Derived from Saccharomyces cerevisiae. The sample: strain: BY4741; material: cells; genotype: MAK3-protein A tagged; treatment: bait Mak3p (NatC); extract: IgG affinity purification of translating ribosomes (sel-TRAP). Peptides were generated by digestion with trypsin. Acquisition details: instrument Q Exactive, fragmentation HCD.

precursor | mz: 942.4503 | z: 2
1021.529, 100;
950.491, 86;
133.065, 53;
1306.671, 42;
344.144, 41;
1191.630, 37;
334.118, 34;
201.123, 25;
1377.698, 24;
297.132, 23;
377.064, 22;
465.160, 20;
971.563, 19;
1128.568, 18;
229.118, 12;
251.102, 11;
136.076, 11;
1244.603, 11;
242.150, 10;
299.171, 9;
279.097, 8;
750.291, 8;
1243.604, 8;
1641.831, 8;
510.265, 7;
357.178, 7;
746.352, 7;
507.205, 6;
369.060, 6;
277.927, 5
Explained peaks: y4 at 510.27; y8 at 950.49; y9 +A at 1021.53; y11 +GI at 1191.63; y12 +D at 1306.67; y13 +A at 1377.70; b2 +DI at 229.12; b3 +D at 344.14; b4 +Y at 507.21; b7 +ADG at 750.29; a2 at 201.12; int. GIA at 242.15; int. DY-CO at 251.10; int. DY at 279.10; int. ADGI at 357.18; int. DYAD at 465.16; immonium Y at 136.08
Possible sequences:
* DIDYADGIAPTELYATR (confident)
Elemental formula: C83H126N20O30 | Theoretical neutral mass: 1882.8949 Da | Intensity explained: 67% | Species: Saccharomyces cerevisiae